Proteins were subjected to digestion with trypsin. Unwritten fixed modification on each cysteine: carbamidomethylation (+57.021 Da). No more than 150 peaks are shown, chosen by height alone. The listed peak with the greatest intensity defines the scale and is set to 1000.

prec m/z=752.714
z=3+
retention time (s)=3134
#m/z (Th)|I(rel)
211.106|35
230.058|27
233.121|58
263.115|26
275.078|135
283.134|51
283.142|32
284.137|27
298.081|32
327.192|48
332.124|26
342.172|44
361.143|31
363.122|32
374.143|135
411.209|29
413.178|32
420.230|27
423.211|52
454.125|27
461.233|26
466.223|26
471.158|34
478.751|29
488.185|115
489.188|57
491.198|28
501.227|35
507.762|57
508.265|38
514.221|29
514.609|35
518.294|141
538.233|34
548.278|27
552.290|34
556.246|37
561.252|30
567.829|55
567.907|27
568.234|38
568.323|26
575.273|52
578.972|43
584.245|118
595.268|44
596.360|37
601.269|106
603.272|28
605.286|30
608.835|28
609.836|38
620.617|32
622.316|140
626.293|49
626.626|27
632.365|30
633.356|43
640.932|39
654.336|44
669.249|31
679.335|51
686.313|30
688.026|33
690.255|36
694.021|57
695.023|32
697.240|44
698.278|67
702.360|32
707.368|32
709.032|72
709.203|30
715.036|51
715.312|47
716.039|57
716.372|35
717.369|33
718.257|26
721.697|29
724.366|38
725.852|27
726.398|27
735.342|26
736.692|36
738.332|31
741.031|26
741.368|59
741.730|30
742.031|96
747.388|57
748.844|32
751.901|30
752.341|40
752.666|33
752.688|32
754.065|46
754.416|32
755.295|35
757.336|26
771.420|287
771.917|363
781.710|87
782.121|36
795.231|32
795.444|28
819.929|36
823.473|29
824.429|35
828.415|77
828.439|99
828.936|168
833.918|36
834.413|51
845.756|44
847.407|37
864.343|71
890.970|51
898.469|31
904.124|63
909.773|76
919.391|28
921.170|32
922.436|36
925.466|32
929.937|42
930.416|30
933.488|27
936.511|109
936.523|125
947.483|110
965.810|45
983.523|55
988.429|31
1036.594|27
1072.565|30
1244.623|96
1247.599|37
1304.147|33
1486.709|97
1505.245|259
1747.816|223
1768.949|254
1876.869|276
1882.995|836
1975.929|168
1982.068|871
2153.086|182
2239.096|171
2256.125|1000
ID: unknown